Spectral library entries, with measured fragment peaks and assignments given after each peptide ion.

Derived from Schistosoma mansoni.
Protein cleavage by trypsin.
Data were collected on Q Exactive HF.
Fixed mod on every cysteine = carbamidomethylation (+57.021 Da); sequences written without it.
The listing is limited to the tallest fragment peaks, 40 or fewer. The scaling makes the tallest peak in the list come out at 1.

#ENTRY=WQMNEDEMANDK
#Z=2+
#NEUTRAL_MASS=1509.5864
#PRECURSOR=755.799
# ProductMz int label
110.071 0.085
128.105 0.055
130.064 0.093
130.086 0.071 y1-17
132.080 0.075
133.042 0.066
147.060 0.070
147.112 0.107 y1
159.091 1.000 imm. W
175.118 0.114
187.086 0.227
199.347 0.079
199.359 0.169
200.169 0.050
204.112 0.411
204.134 0.128
242.148 0.092
257.195 0.275
262.138 0.067 y2
270.252 0.050
290.044 0.051
291.165 0.271
298.118 0.346 b2-17
315.144 0.198 b2
329.661 0.079
339.111 0.740
355.851 0.053
376.181 0.126 y3
412.180 0.077
447.219 0.145 y4
578.259 0.120 y5
650.737 0.066
707.303 0.106 y6
822.325 0.089 y7
964.713 0.075
1065.413 0.236 y9
1189.980 0.101
1196.456 0.567 y10
1307.486 0.129 y11-17
1428.382 0.112
Reliability: 0.99

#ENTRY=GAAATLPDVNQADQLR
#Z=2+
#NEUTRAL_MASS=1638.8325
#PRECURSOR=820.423
# ProductMz int label
146.092 0.013
175.119 0.023 y1
197.128 0.015
198.713 0.044
200.103 0.056 b3
212.103 0.013
226.118 0.032
268.165 0.016
271.139 0.019 b4
283.139 0.023
325.187 0.013
339.203 0.017
351.202 0.016
354.177 0.051 b5-18
372.187 0.019 b5
396.224 0.077
401.164 0.033
416.260 0.068 y3
422.240 0.032
439.268 0.013
467.261 0.072 b6-18
485.283 0.014
497.282 0.018
513.240 0.034
578.294 0.013 y10(2+)
602.325 0.017 y5
740.319 0.012
800.706 0.012
844.426 0.048 y7
943.491 0.130 y8
978.720 0.012
1058.523 0.018 y9
1070.000 0.012
1138.552 0.040 y10-17
1155.575 1.000 y10
1268.653 0.068 y11
1330.775 0.017
1369.709 0.057 y12
1604.650 0.066
1604.876 0.014
Reliability: 0.99

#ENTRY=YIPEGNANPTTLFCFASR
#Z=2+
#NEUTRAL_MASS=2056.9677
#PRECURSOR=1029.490
# ProductMz int label
175.119 0.010 y1
199.107 0.044 int(PT)
227.102 0.048 int(PE)
249.160 0.069 a2
284.124 0.016 int(PEG)
398.043 0.015
398.068 0.020
398.100 0.018
398.138 0.025
398.169 0.064 int(PEGN)
398.236 0.017
441.210 0.015
469.205 0.060 int(PEGNA)
480.257 0.012 y4
521.202 0.023
538.225 0.016
549.192 0.016
566.219 0.081
568.704 0.015
574.180 0.015
583.247 0.072 int(PEGNAN)
640.288 0.043 y5
784.431 0.015
787.353 0.075 y6
900.434 0.042 y7
1001.484 0.109 y8
1046.649 0.017
1102.537 0.024 y9
1181.568 0.030 y10-18
1199.585 1.000 y10
1203.073 0.020
1313.627 0.264 y11
1384.657 0.113 y12
1498.710 0.030 y13
1555.718 0.139 y14
1592.166 0.033
1592.381 0.090
1592.657 0.072
1696.979 0.025
1781.835 0.122 y16
Reliability: 0.99